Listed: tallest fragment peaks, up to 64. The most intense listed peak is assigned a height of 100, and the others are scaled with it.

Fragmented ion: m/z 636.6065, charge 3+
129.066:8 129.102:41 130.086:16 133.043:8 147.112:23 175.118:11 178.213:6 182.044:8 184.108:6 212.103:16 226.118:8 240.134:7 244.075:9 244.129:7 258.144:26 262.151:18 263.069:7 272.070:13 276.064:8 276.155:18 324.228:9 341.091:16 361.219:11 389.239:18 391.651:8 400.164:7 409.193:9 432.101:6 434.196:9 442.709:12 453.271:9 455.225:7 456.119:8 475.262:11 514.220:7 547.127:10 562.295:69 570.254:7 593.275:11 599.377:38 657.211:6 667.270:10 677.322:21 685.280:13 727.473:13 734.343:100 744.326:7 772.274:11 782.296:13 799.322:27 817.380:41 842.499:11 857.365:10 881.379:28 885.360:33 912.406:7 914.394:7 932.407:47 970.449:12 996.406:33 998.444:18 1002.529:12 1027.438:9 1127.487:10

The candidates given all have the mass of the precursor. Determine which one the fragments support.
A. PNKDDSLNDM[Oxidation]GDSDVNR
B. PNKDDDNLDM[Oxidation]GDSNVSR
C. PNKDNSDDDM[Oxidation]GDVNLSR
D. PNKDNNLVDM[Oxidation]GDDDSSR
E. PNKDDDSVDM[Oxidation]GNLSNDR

B fits best.

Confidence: 0.99
Matched peaks: 175.118: y1 | 262.151: y2 | 361.219: y3 | 475.262: y4 | 562.295: y5 | 677.322: y6 | 734.343: y7 | 881.379: y8 | 996.406: y9 | 212.103: b2 | 455.225: b4 | 570.254: b5 | 685.280: b6 | 799.322: b7 | 400.164: b7++ | 912.406: b8 | 1027.438: b9 | 514.220: b9++ | 817.380: y8-CH4SO | 932.407: y9-CH4SO | 667.270: b6-H2O | 782.296: b7-NH3 | 391.651: b7-NH3++ | 184.108: a2 | 244.129: int(KD) | 263.069: int(DM[Oxidation])